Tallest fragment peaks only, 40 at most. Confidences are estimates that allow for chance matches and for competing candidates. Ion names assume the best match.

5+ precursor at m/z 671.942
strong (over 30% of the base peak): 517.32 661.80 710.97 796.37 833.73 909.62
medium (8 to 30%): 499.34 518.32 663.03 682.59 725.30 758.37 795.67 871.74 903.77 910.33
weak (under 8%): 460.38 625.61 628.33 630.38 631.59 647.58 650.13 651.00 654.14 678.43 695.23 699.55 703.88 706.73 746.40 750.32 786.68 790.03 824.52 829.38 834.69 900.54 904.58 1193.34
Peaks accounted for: 460.38 (y4), 517.32 (y5 +G), 630.38 (y6 +L), 758.37 (b21^3), 1193.34 (b22^2 +L), 795.67 (b22^3), 833.73 (b23^3 +I), 871.74 (b24^3 +N), 909.62 (b25^3 +N), 499.34 (y5-H2O), 903.77 (b25-H2O^3 or b25-NH3^3), 518.32 (y5+i)
Peptide candidates:
1. ADKDNHVLHVTDTGIGMTHNDLINNLGTIAR (0.90)
Modified residues: none; Matched intensity: 40%; Bonds covered: 7 of 30; Measured neutral mass: 3354.674 Da

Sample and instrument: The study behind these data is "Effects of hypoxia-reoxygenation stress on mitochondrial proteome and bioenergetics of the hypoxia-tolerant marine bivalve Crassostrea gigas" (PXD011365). Organism(s): Magallana gigas. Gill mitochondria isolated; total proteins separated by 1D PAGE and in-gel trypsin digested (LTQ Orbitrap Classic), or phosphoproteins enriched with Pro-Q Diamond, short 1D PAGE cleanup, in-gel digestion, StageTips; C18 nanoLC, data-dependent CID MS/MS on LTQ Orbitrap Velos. Digestion was done with trypsin. Fragment m/z values are accurate only to about 0.5.